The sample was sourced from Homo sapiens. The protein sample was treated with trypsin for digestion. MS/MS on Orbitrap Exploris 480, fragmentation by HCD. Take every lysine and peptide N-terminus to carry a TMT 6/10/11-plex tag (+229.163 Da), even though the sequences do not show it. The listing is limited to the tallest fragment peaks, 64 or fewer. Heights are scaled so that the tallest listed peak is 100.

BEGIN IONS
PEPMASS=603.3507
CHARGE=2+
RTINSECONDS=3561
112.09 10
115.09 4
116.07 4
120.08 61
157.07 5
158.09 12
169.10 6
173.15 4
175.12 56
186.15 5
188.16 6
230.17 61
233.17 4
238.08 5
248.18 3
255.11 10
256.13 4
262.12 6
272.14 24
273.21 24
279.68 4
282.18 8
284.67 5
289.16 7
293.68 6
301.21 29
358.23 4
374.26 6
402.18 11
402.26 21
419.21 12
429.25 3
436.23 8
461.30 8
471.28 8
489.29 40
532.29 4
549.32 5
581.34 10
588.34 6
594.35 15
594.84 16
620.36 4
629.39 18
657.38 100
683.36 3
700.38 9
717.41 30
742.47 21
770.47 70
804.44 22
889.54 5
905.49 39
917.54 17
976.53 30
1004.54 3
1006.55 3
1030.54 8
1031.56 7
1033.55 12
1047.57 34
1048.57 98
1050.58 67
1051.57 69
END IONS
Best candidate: ATSPALFNR
P(correct): 99%
Precursor mass error: +8.4 ppm; Bonds covered: 8 of 8; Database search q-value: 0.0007; Protein match: Cytoplasmic dynein 1 heavy chain 1 (DYNC1H1, Q14204); Taxon: Homo sapiens; Specificity: one end was not made by the enzyme; Residues the ladder does not order: none
Peak annotations: 175.12: y1 | 289.16: y2 | 436.23: y3 | 549.32: y4 | 620.36: y5 | 717.41: y6 | 804.44: y7 | 905.49: y8 | 301.21: b1 | 402.26: b2 | 489.29: b3 | 657.38: b5 | 770.47: b6 | 917.54: b7 | 158.09: y1-NH3 | 272.14: y2-NH3 | 419.21: y3-NH3 | 532.29: y4-NH3 | 700.38: y6-NH3 | 471.28: b3-H2O | 273.21: a1 | 374.26: a2 | 461.30: a3 | 629.39: a5 | 742.47: a6 | 889.54: a7 | 594.35: prec-H2O 2+ | 594.84: prec-NH3 2+ | 169.10: int(PA) | 256.13: int(SPA) | 262.12: int(FN) | 282.18: int(PAL) | 429.25: int(PALF) | 112.09: imm R-NH3 | 120.08: imm F | 230.17: whole tag